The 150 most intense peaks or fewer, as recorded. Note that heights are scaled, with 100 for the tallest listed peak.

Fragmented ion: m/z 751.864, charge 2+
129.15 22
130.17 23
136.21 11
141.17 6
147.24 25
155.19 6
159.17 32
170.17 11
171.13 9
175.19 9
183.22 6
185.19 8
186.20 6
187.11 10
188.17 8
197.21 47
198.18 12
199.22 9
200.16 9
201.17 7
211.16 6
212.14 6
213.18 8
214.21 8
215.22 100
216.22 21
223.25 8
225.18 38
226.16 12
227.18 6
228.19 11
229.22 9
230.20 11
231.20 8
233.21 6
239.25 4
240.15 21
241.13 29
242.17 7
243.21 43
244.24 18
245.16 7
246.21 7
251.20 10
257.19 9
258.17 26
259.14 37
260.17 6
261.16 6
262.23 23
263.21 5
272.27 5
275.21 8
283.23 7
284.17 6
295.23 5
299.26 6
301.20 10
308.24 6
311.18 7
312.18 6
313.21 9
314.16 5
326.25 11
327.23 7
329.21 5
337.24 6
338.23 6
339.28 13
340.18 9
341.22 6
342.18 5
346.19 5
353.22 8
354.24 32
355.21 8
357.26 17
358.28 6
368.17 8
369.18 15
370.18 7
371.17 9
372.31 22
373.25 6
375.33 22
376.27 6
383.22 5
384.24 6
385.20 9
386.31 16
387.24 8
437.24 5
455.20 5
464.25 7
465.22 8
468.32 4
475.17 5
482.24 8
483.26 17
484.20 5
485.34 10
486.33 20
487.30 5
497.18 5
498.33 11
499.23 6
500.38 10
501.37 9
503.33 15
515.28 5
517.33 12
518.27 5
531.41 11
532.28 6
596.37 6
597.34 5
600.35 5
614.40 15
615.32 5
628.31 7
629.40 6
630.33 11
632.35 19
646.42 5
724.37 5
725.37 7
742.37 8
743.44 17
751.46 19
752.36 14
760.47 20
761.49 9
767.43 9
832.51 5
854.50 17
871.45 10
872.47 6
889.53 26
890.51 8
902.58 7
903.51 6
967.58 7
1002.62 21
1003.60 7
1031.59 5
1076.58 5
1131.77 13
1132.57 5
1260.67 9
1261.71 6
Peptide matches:
1. ELEELEQEQLDK	99%
Modifications: none
Chemical formula: C63H103N15O27
Backbone bonds with an ion: 10 of 11
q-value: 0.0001
Source protein: Charged multivesicular body protein 4b (411857, A0A7M7R8K2)
Residues: 164-175
Organism: Apis mellifera
Stretches of unproven order: E1-L2
Fragment matches: y_1-H2O = 129.15, y_1-NH3 = 130.17, y_1 = 147.24, a_2 = 215.22, b_2-H2O = 225.18, b_2 = 243.21, y_2 = 262.23, b_3-H2O = 354.24, b_3-H2O isotope = 355.21, y_3-H2O = 357.26, b_3 = 372.31, b_3 isotope = 373.25, y_3 = 375.33, y_3 isotope = 376.27, b_4-H2O = 483.26, b_4-H2O isotope = 484.20, y_4-H2O = 485.34, y_4-NH3 = 486.33, y_4-NH3 isotope = 487.30, y_4 = 503.33, b_5-H2O = 596.37, b_5 = 614.40, y_5 = 632.35, b_6-H2O = 725.37, y_6 = 760.47, y_6 isotope = 761.49, b_7-NH3 = 854.50, b_7 = 871.45, y_7 = 889.53, y_7 isotope = 890.51, y_8 = 1002.62, y_8 isotope = 1003.60, y_9 = 1131.77, y_10 = 1260.67, y_10 isotope = 1261.71

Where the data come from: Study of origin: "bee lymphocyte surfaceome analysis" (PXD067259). Biological source: Apis mellifera. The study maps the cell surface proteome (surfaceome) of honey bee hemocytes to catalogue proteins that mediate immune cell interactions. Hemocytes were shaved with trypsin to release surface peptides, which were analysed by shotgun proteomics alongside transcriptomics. Experimental condition: material: hemocytes; extract: cell-surface tryptic shaving peptides. The proteins underwent trypsin digestion. Spectra were recorded on Orbitrap Exploris 240 using HCD fragmentation. Fragment tolerance: 0.5 m/z.